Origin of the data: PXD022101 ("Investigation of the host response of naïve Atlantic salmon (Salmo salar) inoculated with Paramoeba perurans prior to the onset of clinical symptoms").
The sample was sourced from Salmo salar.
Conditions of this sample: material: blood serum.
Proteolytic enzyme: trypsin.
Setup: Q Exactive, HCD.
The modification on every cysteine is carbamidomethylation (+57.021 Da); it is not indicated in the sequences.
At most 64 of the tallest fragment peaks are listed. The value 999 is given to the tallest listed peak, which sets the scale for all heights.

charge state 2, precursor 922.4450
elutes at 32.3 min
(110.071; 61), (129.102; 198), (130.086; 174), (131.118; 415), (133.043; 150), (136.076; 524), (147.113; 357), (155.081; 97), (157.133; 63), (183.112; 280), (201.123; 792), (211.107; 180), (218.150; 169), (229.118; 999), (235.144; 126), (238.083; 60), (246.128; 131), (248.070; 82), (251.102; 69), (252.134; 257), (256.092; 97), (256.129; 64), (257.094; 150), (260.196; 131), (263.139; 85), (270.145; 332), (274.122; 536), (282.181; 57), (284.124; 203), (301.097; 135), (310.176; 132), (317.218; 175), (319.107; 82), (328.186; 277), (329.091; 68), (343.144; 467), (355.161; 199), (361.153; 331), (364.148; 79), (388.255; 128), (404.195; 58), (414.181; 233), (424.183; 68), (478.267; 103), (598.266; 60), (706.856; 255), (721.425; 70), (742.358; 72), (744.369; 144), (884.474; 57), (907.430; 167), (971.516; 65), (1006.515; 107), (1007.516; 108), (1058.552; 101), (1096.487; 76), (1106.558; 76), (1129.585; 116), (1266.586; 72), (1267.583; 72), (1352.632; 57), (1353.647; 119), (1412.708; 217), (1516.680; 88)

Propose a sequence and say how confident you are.
- LCSAPGEASSYYAVAVAK - very strong

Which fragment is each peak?
129.10: y1-H2O+; 130.09: y1-NH3+; 133.04: imm(C(cam)); 136.08: imm(Y); 147.11: y1+; 155.08: PG internal; 201.12: y2-NH3+; 218.15: y2+; 246.13: a2+; 248.07: CS internal; 251.10: SY internal; 256.13: SAP internal; 274.12: b2+; 284.12: PGE internal; 301.10: CSA-H2O internal; 317.22: y3+; 319.11: CSA internal; 343.14: b3-H2O+; 355.16: APGE internal; 361.15: b3+; 388.26: y4+; 414.18: b4-H2O+; 706.86: y14++; 721.43: y7+; 971.52: y9+; 1058.55: y10+; 1129.59: y11+; 1412.71: y14+

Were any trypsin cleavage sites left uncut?
It has none.

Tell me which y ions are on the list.
y1, y2, y3, y4, y7, y9, y10, y11 and y14.

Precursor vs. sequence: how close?
By calculation the m/z is 922.4484, which means an error of -3.7 ppm.

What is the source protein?
Serotransferrin-1 (tf1, P80426), residues 418 to 435 (not unique: other genes encoding it, 4).